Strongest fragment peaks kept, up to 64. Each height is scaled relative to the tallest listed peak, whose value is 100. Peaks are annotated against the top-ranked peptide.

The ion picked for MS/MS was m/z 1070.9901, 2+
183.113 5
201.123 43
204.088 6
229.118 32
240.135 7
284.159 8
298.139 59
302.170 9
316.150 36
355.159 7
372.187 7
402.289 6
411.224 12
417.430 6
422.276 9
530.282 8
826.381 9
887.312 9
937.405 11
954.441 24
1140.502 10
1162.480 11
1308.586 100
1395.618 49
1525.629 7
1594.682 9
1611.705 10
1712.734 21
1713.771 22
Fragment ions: y3 (422.28) | y6 (826.38) | y7 (954.44) | y9 (1140.50) | y11 (1308.59) | y12 (1395.62) | y14 (1611.71) | y15 (1712.73) | b2 (229.12) | b3 (316.15) | b5 (530.28) | y7-NH3 (937.41) | y14-NH3 (1594.68) | b3-H2O (298.14) | b4-H2O (411.22) | a2 (201.12) | int PAA (240.14) | int SLT-H2O (284.16) | int SLT (302.17) | int PAAD (355.16)
Candidate: DLSLTSESPAADQC(cam)EDFKK - near certain
Chemical formula: C89H141N23O36S; Calculated monoisotopic mass: 2139.9630 Da; Precursor mass error: +1.2 ppm; Intensity explained: 86%; Bond coverage: 10 of 18; Taxon: Salmo salar; Stretches of unproven order: D1-L2, S6-E7, P9-A10, A11-D12, C14-D16, F17-K19

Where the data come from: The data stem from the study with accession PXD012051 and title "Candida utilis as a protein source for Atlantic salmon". This one is from Salmo salar. Conditions of this sample: material: blood plasma. The protease used was trypsin. Which instrument? Q Exactive.